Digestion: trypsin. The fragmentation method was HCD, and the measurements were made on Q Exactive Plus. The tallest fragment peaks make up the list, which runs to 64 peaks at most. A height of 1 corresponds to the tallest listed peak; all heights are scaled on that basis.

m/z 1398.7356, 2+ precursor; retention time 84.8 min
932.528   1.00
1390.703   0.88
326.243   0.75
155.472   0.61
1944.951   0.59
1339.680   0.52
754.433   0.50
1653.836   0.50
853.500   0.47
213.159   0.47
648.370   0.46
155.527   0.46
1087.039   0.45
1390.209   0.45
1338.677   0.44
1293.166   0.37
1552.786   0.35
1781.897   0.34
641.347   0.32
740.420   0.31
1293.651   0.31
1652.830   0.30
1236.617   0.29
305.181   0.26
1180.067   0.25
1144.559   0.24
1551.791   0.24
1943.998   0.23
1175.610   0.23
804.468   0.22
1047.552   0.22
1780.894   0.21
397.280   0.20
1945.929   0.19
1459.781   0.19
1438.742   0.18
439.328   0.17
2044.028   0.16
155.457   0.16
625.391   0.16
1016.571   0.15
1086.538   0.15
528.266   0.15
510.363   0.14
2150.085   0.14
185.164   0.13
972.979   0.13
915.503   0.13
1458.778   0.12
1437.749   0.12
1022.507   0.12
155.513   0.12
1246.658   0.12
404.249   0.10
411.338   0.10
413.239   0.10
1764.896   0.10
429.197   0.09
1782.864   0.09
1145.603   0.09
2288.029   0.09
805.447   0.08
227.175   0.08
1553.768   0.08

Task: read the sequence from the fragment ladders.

With m/z 1398.7356 and charge 2+, the precursor has a neutral mass of 2795.457 Da.

From a start of water plus a proton (19.018), the y ions read from the C-terminal end:
y? 305.181: +286.163 = a stretch of undetermined residues
y? 404.249: +99.068 = V
y? 648.370: +244.121 = possibly F + P, or L/I + M (order not shown)
y? 804.468: +156.098 = R
y? 932.528: +128.060 = Q
y? 1047.552: +115.024 = D
y? 1175.610: +128.058 = Q
y? 1338.677: +163.067 = Y
y? 1437.749: +99.072 = V
y? 1551.791: +114.042 = N
y? 1652.830: +101.039 = T
y? 1780.894: +128.064 = Q
The last y ion falls 1015.57 short of MH+, which corresponds to a stretch of undetermined residues

b ions read from the N-terminal end; the starting point is a proton (1.007):
b2 213.159: +212.152 = possibly L/I + V (order not shown)
b3 326.243: +113.084 = L/I
b4 439.328: +113.085 = L/I
b5 510.363: +71.035 = A
b6 625.391: +115.028 = D
b7 754.433: +129.042 = E
b8 853.500: +99.067 = V
b9 1016.571: +163.071 = Y
b? 1458.778: +442.207 = a stretch of undetermined residues

Combined: <gap 212.152>LLADEVYQTNVYQDQR<gap 244.121>V<gap 286.163>. These steps give only the mass of each gap. L stands for leucine or isoleucine, which have the same mass.

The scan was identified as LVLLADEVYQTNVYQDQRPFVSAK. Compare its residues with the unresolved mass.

212.152 = LV (calculated 212.152)
244.121 = PF (calculated 244.121)
286.163 = SAK (calculated 286.164)
Whole peptide: calculated 2795.449 Da, measured 2795.457.

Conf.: 0.99
Marked peaks: y3+ at 305.181; y4+ at 404.249; y6+ at 648.370; y7+ at 804.468; y8+ at 932.528; y9+ at 1047.552; y10+ at 1175.610; y11+ at 1338.677; y12+ at 1437.749; y13+ at 1551.791; y14+ at 1652.830; y15+ at 1780.894; y18++ at 1086.538; b2+ at 213.159; b3+ at 326.243; b4+ at 439.328; b5+ at 510.363; b6+ at 625.391; b7+ at 754.433; b8+ at 853.500; b9+ at 1016.571; b13+ at 1458.778; y8-NH3+ at 915.503; a2+ at 185.164; p-NH3++ at 1390.209; internal LL at 227.175; internal VLLA at 397.280; internal LLAD at 413.239; internal LADE at 429.197; y11+ isotope at 1339.680; p-NH3++ isotope at 1390.703; y12+ isotope at 1438.742; b13+ isotope at 1459.781; y13+ isotope at 1552.786; y14+ isotope at 1653.836; y15+ isotope at 1781.897